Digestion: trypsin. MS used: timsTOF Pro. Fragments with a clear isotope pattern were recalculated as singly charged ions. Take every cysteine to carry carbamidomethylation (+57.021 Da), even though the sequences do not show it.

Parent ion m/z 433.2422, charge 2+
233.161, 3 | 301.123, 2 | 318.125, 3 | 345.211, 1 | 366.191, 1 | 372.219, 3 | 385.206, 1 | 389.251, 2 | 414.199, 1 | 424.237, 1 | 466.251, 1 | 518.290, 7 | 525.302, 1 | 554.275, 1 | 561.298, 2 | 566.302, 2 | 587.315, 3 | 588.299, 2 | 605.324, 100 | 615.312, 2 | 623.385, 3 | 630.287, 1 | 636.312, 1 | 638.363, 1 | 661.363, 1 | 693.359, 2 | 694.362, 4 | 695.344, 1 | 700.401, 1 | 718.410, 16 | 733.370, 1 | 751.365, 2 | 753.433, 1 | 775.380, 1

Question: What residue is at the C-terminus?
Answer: Arginine (R)

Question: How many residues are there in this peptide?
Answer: 7 amino acid residues.

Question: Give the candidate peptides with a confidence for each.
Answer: FISETLR (fairly high)

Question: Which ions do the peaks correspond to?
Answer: a2 233.161; y3-NH3 372.219; y3 389.251; precursor-H2O++ 424.237; y4 518.290; y5-H2O 587.315; y5-NH3 588.299; y5 605.324; y6-H2O 700.401; y6 718.410